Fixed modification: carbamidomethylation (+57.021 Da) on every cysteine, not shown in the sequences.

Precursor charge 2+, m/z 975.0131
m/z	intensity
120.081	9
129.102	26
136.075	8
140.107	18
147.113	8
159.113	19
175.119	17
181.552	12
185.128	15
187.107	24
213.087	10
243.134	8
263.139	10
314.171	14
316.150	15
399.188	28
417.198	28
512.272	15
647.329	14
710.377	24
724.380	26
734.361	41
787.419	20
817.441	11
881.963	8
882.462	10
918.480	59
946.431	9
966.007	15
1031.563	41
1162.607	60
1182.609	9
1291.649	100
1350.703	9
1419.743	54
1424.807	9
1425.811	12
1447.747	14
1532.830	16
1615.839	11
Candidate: SVETLKEMIK(+56.03)SGMNVAR
Confidence: strong, 90%
Elemental formula: C82H145N23O27S2
Theoretical neutral mass: 1948.0122 Da
Precursor error: -0.3 ppm
Explained intensity: 68%
Bond coverage: 10 of 16
Protein: Pyruvate kinase PKM (PKM, P14618)
Location: 57-73
Protein's organism: Homo sapiens
Matched peaks: 159.113 a2 | 175.119 y1 | 187.107 b2 | 316.150 b3 | 399.188 b4-H2O | 417.198 b4 | 512.272 b5-H2O | 647.329 y6 | 710.377 y12(2+) | 734.361 y7 | 787.419 b7 | 817.441 y14(2+) | 881.963 y15(2+) | 882.462 y15(2+) iso1 | 918.480 y8 | 966.007 p-H2O(2+) | 1162.607 y10 | 1291.649 y11 | 1419.743 y12 | 1532.830 y13

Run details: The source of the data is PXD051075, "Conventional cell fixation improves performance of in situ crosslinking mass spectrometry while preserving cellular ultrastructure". The study covers Escherichia coli and Homo sapiens. Experimental condition: strain: A549; material: cells; treatment: 4% formaldehyde fixation; dose: 1 mM labeling reagent; time: 30 min labeling; medium: Ham's F-12K with 10% FBS. Peptides were generated by digestion with trypsin. Instrument: Orbitrap Eclipse; fragmentation: HCD.